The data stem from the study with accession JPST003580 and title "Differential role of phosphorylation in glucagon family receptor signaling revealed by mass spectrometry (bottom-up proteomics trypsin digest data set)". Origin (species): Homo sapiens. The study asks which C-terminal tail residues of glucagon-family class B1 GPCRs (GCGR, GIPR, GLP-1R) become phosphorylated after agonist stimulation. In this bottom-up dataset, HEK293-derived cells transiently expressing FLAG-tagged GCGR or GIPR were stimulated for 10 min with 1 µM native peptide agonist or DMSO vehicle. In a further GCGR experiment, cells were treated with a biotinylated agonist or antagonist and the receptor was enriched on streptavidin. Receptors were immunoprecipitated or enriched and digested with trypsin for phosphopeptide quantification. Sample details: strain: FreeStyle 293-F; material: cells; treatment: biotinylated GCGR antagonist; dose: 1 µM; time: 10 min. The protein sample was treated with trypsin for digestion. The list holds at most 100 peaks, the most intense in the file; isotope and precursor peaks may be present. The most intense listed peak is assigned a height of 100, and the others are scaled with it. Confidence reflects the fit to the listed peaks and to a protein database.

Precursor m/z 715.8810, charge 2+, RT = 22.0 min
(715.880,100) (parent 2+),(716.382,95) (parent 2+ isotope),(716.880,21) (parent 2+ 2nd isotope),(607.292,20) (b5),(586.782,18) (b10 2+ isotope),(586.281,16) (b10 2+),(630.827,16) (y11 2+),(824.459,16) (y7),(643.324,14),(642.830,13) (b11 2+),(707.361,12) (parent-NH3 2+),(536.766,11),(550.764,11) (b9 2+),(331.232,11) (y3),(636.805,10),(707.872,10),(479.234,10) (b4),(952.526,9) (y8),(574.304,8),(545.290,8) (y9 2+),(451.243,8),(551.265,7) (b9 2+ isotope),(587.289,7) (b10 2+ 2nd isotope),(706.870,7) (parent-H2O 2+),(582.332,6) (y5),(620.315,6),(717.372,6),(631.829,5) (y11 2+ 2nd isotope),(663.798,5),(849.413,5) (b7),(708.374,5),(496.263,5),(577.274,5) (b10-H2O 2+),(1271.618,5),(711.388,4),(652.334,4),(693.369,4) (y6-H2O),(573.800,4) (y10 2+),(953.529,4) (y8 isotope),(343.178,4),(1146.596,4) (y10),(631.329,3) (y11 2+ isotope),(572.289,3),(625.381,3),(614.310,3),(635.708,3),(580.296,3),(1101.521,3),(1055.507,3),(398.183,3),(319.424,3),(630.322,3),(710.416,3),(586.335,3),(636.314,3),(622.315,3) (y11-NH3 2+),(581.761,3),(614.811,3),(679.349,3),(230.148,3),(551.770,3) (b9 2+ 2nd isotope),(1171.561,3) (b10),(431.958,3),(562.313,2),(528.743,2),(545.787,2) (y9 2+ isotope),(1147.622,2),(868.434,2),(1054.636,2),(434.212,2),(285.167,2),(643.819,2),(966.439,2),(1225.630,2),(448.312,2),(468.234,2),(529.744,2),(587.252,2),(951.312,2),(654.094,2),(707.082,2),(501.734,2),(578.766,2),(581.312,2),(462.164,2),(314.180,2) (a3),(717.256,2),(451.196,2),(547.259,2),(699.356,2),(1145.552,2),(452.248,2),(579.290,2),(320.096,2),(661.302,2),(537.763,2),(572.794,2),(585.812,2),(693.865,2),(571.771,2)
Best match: (+57.02)-LNGHQLENHALK
Assignment confidence: fairly high, 85%
Modified residues: carbamidomethylation on the N-terminus
Precursor error: +3.4 ppm
Share of listed intensity explained: 66%
Protein match: Insulin-like growth factor 2 mRNA-binding protein 1 (IGF2BP1, Q9NZI8)
Protein's organism: Homo sapiens
Neutral mass: 1429.747 Da
Stretches of unproven order: L6-E7, N8-H9